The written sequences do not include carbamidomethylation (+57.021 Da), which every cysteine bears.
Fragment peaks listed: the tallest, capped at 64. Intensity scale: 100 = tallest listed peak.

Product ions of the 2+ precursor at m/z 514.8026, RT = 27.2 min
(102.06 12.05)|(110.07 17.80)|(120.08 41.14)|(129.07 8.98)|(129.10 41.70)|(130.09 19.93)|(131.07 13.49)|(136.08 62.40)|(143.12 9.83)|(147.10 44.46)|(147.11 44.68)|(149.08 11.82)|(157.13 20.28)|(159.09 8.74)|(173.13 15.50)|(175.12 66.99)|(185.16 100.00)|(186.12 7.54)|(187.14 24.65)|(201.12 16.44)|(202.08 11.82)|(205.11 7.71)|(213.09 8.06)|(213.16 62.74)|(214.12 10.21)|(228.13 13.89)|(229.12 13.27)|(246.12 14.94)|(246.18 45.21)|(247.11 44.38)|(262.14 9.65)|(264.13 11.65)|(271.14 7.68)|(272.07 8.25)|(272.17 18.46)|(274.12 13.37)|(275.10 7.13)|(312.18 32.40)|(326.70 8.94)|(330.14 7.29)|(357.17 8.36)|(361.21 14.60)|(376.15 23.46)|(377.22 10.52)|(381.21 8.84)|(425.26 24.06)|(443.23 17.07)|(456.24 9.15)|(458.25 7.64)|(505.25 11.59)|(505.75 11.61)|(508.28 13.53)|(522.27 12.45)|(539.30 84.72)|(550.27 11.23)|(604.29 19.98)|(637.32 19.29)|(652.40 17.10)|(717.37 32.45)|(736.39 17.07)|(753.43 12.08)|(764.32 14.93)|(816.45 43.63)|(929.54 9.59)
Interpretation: VLVLNEVDK
Estimated probability: 99%
Theoretical neutral mass: 1027.5914 Da
Precursor mass error: -0.7 ppm
Intensity explained: 31%
Backbone bonds with an ion: 7 of 8
Neutral mass: 1027.591 Da
Residues the ladder does not order: N5-E6
Peaks accounted for:
(102.06 12.05) immonium E|(110.07 17.80) unknown|(120.08 41.14) unknown|(129.07 8.98) unknown|(129.10 41.70) y1-H2O|(130.09 19.93) y1-NH3|(131.07 13.49) unknown|(136.08 62.40) unknown|(143.12 9.83) unknown|(147.10 44.46) unknown|(147.11 44.68) y1|(149.08 11.82) unknown|(157.13 20.28) unknown|(159.09 8.74) unknown|(173.13 15.50) unknown|(175.12 66.99) unknown|(185.16 100.00) a2|(186.12 7.54) unknown|(187.14 24.65) unknown|(201.12 16.44) unknown|(202.08 11.82) unknown|(205.11 7.71) unknown|(213.09 8.06) unknown|(213.16 62.74) b2|(214.12 10.21) unknown|(228.13 13.89) unknown|(229.12 13.27) unknown|(246.12 14.94) unknown|(246.18 45.21) unknown|(247.11 44.38) unknown|(262.14 9.65) y2|(264.13 11.65) unknown|(271.14 7.68) unknown|(272.07 8.25) unknown|(272.17 18.46) unknown|(274.12 13.37) unknown|(275.10 7.13) unknown|(312.18 32.40) unknown|(326.70 8.94) unknown|(330.14 7.29) unknown|(357.17 8.36) int(LNE)|(361.21 14.60) y3|(376.15 23.46) unknown|(377.22 10.52) unknown|(381.21 8.84) unknown|(425.26 24.06) unknown|(443.23 17.07) unknown|(456.24 9.15) int(VLNE)|(458.25 7.64) unknown|(505.25 11.59) unknown|(505.75 11.61) unknown|(508.28 13.53) unknown|(522.27 12.45) unknown|(539.30 84.72) unknown|(550.27 11.23) unknown|(604.29 19.98) y5|(637.32 19.29) unknown|(652.40 17.10) unknown|(717.37 32.45) y6|(736.39 17.07) unknown|(753.43 12.08) unknown|(764.32 14.93) unknown|(816.45 43.63) y7|(929.54 9.59) y8

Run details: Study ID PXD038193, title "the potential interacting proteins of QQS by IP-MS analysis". The analysed material came from Arabidopsis thaliana. Recorded for this sample: material: anthers; time: flower stage 12-15; genotype: QQS overexpression (35S:QQS-GFP); extract: anti-GFP immunoprecipitation. The sample was digested using trypsin. Measured on LTQ (HCD).